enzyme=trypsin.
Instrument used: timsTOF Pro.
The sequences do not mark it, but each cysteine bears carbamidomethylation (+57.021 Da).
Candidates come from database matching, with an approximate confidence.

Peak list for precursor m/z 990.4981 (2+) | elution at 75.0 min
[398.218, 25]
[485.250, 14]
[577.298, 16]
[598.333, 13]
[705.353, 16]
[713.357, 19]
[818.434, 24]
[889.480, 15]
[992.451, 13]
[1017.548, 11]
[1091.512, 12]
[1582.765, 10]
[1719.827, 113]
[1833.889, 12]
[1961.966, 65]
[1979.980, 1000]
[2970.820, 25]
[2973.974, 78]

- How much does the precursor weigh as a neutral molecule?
  First m/z − 1.00728, then × 2: 1978.982 Da.

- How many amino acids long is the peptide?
  17 residues long.

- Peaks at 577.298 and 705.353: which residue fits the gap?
  Gap of 128.055 observed, consistent with residue mass 128.059 for glutamine (Q).

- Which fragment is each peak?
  [(398.218, "b3"), (485.250, "b4"), (577.298, "y5"), (598.333, "b5"), (705.353, "y6"), (713.357, "b6"), (818.434, "y7"), (889.480, "y8"), (1017.548, "y9"), (1091.512, "b9"), (1582.765, "y14"), (1719.827, "y15"), (1833.889, "b16"), (1979.980, "parent")]

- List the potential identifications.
  FLHSLDSYQALQGLMEK
Estimated confidence: near certain, 99%
Other contenders: none in contention